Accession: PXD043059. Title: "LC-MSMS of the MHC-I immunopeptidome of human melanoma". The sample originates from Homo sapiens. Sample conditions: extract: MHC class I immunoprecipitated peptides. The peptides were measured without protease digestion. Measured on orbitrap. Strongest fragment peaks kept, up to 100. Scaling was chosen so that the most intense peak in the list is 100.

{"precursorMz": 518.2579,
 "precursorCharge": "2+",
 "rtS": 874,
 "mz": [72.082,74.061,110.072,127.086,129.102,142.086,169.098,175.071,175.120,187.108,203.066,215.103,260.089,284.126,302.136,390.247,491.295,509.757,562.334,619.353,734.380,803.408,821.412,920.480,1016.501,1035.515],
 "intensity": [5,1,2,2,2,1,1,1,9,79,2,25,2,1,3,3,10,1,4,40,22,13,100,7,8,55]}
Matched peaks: 175.12 [y1 +R] | 390.25 [y3 +SK] | 491.30 [y4 +T] | 562.33 [y5 +A] | 619.35 [y6 +G] | 734.38 [y7 +D] | 821.41 [y8 +S] | 920.48 [y9 +V] | 215.10 [b2 +DV] | 302.14 [b3 +S] | 803.41 [y8-H2O] | 284.13 [b3-H2O] | 187.11 [a2] | 1035.52 [precursor] | 175.07 [internal SD-CO] | 203.07 [internal SD] | 260.09 [internal SDG] | 72.08 [imm(V)] | 74.06 [imm(T)]
Possible identities:
#1 DVSDGATSKR - 99%
Mods: none; Precursor mass error: +1.9 ppm; Bond coverage: 8 of 9; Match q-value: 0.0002; Source protein: Transforming acidic coiled-coil-containing protein 3 (TACC3, Q9Y6A5); Measured neutral mass: 1034.501 Da